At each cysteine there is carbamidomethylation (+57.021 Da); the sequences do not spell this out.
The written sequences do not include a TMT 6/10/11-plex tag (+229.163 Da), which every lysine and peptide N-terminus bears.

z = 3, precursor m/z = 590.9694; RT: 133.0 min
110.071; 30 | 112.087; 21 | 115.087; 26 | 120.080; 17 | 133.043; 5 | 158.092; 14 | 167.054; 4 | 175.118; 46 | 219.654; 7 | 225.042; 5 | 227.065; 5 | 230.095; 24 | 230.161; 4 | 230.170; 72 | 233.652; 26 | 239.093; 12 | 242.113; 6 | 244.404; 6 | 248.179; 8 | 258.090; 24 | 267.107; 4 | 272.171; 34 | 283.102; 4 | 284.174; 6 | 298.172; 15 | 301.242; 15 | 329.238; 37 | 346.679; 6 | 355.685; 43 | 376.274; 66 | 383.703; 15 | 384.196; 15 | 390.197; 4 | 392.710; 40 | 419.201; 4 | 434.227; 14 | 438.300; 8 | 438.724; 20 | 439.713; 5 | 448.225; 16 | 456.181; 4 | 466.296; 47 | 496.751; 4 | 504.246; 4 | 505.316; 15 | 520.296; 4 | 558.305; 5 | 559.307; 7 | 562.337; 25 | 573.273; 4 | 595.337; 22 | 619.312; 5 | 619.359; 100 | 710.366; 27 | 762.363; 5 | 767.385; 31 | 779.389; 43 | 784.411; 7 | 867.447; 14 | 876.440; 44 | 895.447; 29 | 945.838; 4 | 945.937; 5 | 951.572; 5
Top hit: VHEDGQPCGGEK (prob. 99%)
Theoretical neutral mass: 1769.8772 Da; Backbone bonds with an ion: 11 of 11; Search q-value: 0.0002; Source protein: Inositol hexakisphosphate and diphosphoinositol-pentakisphosphate kinase (CHLRE_03g185500v5, A0A2K3DY21); Taxon: Chlamydomonas reinhardtii; Measured neutral mass: 1769.886 Da; Order taken from the database: none
Peak labels:
* 619.359 = y4
* 230.170 = tag ion
* 376.274 = y1
* 466.296 = b2
* 876.440 = y6
* 355.685 = b4++
* 779.389 = y5
* 329.238 = b1
* 767.385 = b5
* 110.071 = H immonium
* 895.447 = b6
* 710.366 = b4
* 233.652 = b2++
* 562.337 = y3
* 230.095 = PC-CO internal
* 258.090 = PC internal
* 595.337 = b3
* 438.724 = y6++
* 448.225 = b6++
* 298.172 = b3++
* 384.196 = b5++
* 505.316 = y2
* 301.242 = a1
* 867.447 = a6
* 438.300 = a2
* 346.679 = b4-H2O++
* 439.713 = b6-NH3++
* 762.363 = y5-NH3
* 133.043 = C(cam) immonium
* 390.197 = y5++
* 496.751 = b7++
* 267.107 = HE internal

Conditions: The sample is from Chlamydomonas reinhardtii. Sample details: method: TMT 6-plex, Q Exactive Plus. The proteins underwent trypsin digestion. Fragmentation | HCD.